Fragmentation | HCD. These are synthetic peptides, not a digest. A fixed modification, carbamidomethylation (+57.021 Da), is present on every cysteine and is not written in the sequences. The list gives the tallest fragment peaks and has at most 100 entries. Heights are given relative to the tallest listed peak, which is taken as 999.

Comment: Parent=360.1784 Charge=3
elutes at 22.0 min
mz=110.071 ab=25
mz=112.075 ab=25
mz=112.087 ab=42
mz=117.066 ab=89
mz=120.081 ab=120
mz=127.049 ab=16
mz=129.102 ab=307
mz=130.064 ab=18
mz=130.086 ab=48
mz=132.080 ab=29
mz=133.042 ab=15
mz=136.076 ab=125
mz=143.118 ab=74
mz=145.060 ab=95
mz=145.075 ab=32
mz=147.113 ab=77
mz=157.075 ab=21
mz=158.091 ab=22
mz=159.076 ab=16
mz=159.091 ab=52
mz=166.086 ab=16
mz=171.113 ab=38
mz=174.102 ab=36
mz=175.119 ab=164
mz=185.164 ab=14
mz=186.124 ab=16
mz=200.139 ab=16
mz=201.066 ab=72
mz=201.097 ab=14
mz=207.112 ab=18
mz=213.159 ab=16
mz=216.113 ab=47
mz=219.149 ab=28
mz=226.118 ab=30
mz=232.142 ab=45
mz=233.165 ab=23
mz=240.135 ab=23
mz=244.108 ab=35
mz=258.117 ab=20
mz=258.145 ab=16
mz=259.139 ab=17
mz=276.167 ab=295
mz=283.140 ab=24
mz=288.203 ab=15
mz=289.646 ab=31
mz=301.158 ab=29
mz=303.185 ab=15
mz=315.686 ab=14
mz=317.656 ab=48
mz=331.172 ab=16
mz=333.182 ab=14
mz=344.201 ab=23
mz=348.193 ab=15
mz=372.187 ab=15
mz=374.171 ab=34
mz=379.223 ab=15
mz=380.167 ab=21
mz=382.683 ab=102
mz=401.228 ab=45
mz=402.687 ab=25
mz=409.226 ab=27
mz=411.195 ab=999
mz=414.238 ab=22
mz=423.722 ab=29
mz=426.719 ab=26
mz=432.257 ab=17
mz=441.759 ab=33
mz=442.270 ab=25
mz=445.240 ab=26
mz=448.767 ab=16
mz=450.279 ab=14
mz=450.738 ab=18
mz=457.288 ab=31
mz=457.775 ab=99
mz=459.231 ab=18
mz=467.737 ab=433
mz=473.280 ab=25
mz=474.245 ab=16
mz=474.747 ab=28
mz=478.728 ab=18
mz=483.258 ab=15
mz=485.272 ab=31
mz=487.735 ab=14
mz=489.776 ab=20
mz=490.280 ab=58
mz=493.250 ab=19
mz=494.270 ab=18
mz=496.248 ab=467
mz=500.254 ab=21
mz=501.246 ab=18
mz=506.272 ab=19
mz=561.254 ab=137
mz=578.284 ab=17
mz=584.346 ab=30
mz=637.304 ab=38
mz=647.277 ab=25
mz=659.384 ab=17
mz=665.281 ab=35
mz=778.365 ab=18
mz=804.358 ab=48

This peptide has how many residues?
The peptide has 9 residues.

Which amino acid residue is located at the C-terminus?
Arginine [R].

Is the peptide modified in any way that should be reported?
No modifications to list.

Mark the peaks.
  411.195 y6^2
  496.248 y8^2
  467.737 y7^2
  175.119 y1
  561.254 y4-NH3
  382.683 y5^2
  145.060 b2
  117.066 a2
  143.118 int(GL-CO)
  159.091 immonium W
  804.358 y6-NH3
  216.113 int(GW-CO)
  401.228 y3-NH3
  112.087 immonium R-NH3
  171.113 int(GL)
  244.108 int(GW)
  374.171 y5-NH3^2
  289.646 y4^2
  240.135 b3-H2O
  158.091 y1-NH3
  501.246 b5
  578.284 y4
  258.145 b3
  127.049 b2-H2O
  133.042 immonium C(cam)
  487.735 y8-NH3^2

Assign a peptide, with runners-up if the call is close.
1. SGLGWCSRR	secure

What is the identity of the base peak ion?
The m/z 411.195 peak is y6^2, meaning the last 6 residues (GWCSRR), charge 2+.

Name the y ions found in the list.
y1, y4, y5, y6, y7 and y8.

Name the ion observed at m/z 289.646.
Identity of m/z 289.646: y4^2 - the last 4 residues (CSRR), charge 2+.